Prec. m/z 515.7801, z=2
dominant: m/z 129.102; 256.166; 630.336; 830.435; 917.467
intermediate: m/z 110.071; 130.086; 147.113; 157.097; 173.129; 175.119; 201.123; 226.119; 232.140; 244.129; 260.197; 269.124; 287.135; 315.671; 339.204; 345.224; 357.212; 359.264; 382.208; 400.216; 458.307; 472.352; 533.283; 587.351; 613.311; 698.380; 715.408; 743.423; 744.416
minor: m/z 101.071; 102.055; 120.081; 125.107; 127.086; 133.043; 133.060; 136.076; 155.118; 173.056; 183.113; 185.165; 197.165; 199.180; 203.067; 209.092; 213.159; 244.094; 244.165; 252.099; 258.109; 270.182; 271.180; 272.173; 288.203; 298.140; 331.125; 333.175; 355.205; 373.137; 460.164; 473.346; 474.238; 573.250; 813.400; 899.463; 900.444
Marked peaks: 175.119 y1, 232.140 y2, 345.224 y3, 458.307 y4, 587.351 y5, 715.408 y6, 830.435 y7, 917.467 y8, 201.123 b2, 573.250 b5, 698.380 y6-NH3, 899.463 y8-H2O, 900.444 y8-NH3, 183.113 b2-H2O, 298.140 b3-H2O, 173.129 a2, 331.125 internal SDQ, 373.137 internal DQE, 460.164 internal SDQE, 101.071 immonium Q, 102.055 immonium E
Proposed sequence: LSDQEILGR
Estimated probability: 0.99
Modified residues: none; Precursor error: +0.2 ppm; Bonds covered: 8 of 8; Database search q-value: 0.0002; Measured neutral mass: 1029.546 Da; Stretches of unproven order: none

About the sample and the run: The digesting enzyme was trypsin. Measured on Q Exactive.